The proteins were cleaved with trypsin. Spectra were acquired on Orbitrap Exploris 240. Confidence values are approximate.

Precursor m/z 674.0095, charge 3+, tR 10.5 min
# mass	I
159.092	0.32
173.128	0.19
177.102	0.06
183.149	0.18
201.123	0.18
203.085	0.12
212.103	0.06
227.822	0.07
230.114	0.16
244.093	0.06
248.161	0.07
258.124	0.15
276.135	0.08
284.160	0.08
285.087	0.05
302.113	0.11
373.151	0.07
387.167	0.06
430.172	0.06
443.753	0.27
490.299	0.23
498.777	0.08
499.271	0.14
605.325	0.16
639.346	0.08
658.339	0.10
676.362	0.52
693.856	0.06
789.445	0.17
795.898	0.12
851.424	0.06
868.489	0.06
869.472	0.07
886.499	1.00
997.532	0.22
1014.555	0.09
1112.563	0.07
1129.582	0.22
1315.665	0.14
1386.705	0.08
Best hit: LSTQGFAWDQPIADNKTK
Match confidence: 0.99
Calculated mass: 2019.0062 Da | Mass error: +0.3 ppm | Neutral mass: 2019.007 Da | Residues whose order the peaks leave open: L1-S2, T3-Q4, G5-F6, N15-K16, T17-K18
Fragment matches: immonium W (159.092); a2 (173.128); b2 (201.123); int TQ-H2O (212.103); int TQ (230.114); int DQ (244.093); y2 (248.161); int AW (258.124); int GFA (276.135); b3-H2O (284.160); int WD (302.113); int AWD (373.151); int WDQ (430.172); y8²⁺ (443.753); y4 (490.299); y9-H2O²⁺ (498.777); y9-NH3²⁺ (499.271); y5 (605.325); int PIADNK (639.346); y11²⁺ (658.339); y6 (676.362); y12²⁺ (693.856); y7 (789.445); y14²⁺ (795.898); y15-NH3²⁺ (851.424); y8-H2O (868.489); y8-NH3 (869.472); y8 (886.499); y9-NH3 (997.532); y9 (1014.555); y10-NH3 (1112.563); y10 (1129.582); y11 (1315.665); y12 (1386.705)